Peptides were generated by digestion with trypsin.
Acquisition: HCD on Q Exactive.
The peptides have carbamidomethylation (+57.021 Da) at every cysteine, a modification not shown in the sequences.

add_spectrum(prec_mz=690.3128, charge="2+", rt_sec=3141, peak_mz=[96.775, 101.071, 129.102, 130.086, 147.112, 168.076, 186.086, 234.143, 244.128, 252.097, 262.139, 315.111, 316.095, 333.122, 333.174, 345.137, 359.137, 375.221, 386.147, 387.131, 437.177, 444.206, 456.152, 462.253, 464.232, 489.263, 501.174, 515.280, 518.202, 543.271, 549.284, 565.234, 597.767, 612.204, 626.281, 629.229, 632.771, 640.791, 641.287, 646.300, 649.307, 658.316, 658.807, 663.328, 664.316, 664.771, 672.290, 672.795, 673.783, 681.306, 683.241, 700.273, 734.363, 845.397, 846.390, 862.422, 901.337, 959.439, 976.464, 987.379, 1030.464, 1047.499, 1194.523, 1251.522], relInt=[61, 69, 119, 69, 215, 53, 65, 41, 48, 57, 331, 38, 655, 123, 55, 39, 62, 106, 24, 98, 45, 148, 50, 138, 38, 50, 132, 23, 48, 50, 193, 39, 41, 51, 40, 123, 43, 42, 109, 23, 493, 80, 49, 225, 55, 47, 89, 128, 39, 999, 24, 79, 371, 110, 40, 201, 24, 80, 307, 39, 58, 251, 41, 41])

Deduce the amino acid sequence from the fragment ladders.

The precursor, m/z 690.3128 with charge state 2+, has neutral mass 1378.611 Da.

y series read C-terminus first; origin at water plus a proton (19.018):
y1 147.112: +128.094 = K
y2 262.139: +115.027 = D
y3 375.221: +113.082 = L/I
y4 462.253: +87.032 = S
y5 549.284: +87.031 = S
y6 663.328: +114.044 = N
y7 734.363: +71.035 = A
y8 862.422: +128.059 = Q
y9 976.464: +114.042 = N
y10 1047.499: +71.035 = A
y11 1194.523: +147.024 = M(+15.99)
Step from the last y ion to MH+: 185.10 = a mass that would fit A + N, or G + Q

b series, N-terminal end first, starting from the mass of a proton (1.007):
b2 186.086: +185.079 = a mass that would fit A + N, or G + Q
b3 333.122: +147.036 = M(+15.99)
b5 518.202: +185.080 = a mass that would fit A + N, or G + Q

Combined: [185.079]M[Oxidation]ANQANSSLDK. These steps give only the mass of each gap. L is written for L/I.

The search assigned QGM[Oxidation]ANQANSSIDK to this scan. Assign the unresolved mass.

185.079: QG, 185.080 by calculation
Calculated mass 1378.615 Da; observed 1378.611 Da.

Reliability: 0.99
Fragment assignments:
  101.071 a1
  129.102 y1-H2O
  130.086 y1-NH3
  147.112 y1
  168.076 b2-H2O
  186.086 b2
  244.128 y2-H2O
  262.139 y2
  315.111 b3-H2O
  316.095 b3-NH3
  333.122 b3
  375.221 y3
  386.147 b4-H2O
  387.131 b4-NH3
  462.253 y4
  501.174 b5-NH3
  518.202 b5
  549.284 y5
  597.767 y11^2
  626.281 y12^2
  629.229 b6-NH3
  646.300 y6-NH3
  663.328 y6
  681.306 p-H2O^2
  700.273 b7-NH3
  734.363 y7
  845.397 y8-NH3
  862.422 y8
  901.337 b9-NH3
  959.439 y9-NH3
  976.464 y9
  987.379 b10-H2O
  1030.464 y10-NH3
  1047.499 y10
  1194.523 y11